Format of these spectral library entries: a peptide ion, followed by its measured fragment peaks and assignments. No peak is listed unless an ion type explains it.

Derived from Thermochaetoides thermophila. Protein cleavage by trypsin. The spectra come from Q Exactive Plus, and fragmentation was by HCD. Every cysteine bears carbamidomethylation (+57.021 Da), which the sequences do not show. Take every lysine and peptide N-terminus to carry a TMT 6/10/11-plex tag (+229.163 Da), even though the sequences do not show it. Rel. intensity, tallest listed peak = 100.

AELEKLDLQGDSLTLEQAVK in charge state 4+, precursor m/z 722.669
187.143 8 internal-LT-CO
215.138 12 internal-LT
230.170 28 intact tag
376.275 88 y1
475.342 99 y2
515.320 16 b5++
546.380 70 y3
571.860 10 b6++
572.364 10 b6++ iso1
629.375 49 b7++
656.429 8 y4-H2O
657.415 13 y4-NH3
674.440 35 y4
685.916 28 b8++
749.946 54 b9++
778.454 7 b10++
803.480 32 y5
835.969 74 b11++
870.483 29 b12-H2O++
879.484 50 b12++
916.568 10 y6
927.021 23 b13-H2O++
936.027 43 b13++
977.546 100 b14-H2O++
986.552 45 b14++
1034.587 9 b15-NH3++
1043.095 11 b15++
1107.622 20 b16++
Confidence: 99%

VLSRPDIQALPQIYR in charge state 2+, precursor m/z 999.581
136.075 9 immonium Y
175.118 25 y1
230.169 57 intact tag
329.237 8 b1
442.321 10 b2
659.348 7 y5-NH3
676.378 11 y5
685.454 8 b4
774.457 14 b12++
830.998 7 b13++
831.503 9 b13++ iso1
897.538 26 b6
990.577 12 p-H2O++
991.074 100 p-NH3++
1101.640 40 y9
1209.709 9 b9
1294.792 7 a10
1313.720 25 y11
1322.792 14 b10
1824.043 7 b14
Confidence: 99%

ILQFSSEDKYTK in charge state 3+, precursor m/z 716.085
230.170 100 intact tag
315.258 25 a1
343.253 42 b1
376.275 18 y1
456.338 25 b2
477.322 17 y2
499.325 76 y4++
556.839 14 y5++
584.396 27 b3
640.386 13 y3
664.878 9 y7++
708.393 17 y8++
710.079 21 p-H2O+++
731.464 13 b4
753.933 11 b9++
781.927 25 y9++
818.498 7 b5
835.463 8 b10++
837.443 10 y10-NH3++
845.956 26 y10++
885.984 5 b11++
902.498 57 y11++
1034.569 6 b7
1149.597 27 b8
Confidence: 99%

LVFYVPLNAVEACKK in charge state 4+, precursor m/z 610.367
120.081 12 immonium F
136.075 47 immonium Y
183.149 38 internal-PL-CO
211.143 38 internal-PL
230.170 13 intact tag
325.185 22 internal-PLN
343.253 7 b1
376.275 32 y1
396.224 10 internal-PLNA
442.321 13 b2
447.284 5 y3++
482.804 19 y4++
529.981 8 y10+++
538.322 15 y5-H2O++
547.324 48 y5++
589.390 59 b3
596.860 39 y6++
632.376 35 y7++
680.886 10 y8-NH3++
689.398 69 y8++
724.460 13 a4
745.943 22 y9++
752.456 100 b4
785.462 5 y10-H2O++
785.956 11 y10-NH3++
851.521 80 b5
964.603 5 y4
1061.658 5 b7
1093.640 7 y5
Confidence: 99%